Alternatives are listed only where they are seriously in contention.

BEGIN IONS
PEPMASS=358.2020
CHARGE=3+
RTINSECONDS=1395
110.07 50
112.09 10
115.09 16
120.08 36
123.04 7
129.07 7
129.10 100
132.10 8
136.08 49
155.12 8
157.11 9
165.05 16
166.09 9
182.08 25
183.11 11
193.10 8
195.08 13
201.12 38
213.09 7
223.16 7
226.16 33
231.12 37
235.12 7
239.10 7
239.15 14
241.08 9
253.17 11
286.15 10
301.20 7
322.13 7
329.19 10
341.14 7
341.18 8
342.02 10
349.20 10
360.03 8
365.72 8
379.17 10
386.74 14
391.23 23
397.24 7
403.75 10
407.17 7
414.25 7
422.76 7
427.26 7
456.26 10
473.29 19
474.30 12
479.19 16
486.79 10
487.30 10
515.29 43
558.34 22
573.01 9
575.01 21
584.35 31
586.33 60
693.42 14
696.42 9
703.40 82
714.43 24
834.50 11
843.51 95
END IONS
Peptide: REAVKHIGY, confident
Modifications: none
Chemical formula: C48H77N15O13
Monoisotopic mass: 1071.5825 Da
Error: +1.5 ppm
Share of listed intensity explained: 24%
Cleavages seen: 5 of 8
Measured neutral mass: 1071.584 Da
Identified fragments: imm H 110.07; imm R-NH3 112.09; imm Y 136.08; y1 182.08; y2 239.10; b2 286.15; a3 329.19; b4 456.26; b5 584.35; b6-H2O 703.40; b7 834.50

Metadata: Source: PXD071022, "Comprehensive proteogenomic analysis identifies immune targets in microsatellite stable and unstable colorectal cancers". Taxon: Homo sapiens. The sample: material: primary tumor tissue (colon); clinical group: colorectal signet ring cell carcinoma; extract: HLA class I peptides (W6/32 immunoprecipitation). The peptides were analyzed without enzymatic digestion. Measured on Orbitrap Ascend.